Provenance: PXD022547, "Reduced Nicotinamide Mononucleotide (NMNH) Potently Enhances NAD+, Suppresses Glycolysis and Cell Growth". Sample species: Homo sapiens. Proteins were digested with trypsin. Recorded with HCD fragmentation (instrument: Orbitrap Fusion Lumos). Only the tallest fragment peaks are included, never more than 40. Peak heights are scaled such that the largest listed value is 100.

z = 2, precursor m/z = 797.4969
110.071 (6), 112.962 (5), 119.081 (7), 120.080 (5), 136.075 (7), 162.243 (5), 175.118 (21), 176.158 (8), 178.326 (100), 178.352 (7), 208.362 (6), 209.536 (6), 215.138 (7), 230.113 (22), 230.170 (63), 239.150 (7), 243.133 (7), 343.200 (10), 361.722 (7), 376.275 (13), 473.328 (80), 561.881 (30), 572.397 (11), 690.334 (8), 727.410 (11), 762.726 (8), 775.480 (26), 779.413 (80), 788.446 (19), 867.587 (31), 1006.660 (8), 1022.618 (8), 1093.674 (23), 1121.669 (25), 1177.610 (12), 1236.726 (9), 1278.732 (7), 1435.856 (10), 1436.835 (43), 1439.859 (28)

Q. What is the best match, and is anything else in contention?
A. TQLEVRPVVVPK[TMT6plex], very strong, 99%

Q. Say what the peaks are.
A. b2 230.113, tag ion 230.170, b3 343.200, y1 376.275, y2 473.328, y8(2+) 561.881, y3 572.397, b6 727.410, y6 867.587, y7-NH3 1006.660, a10 1093.674, b10 1121.669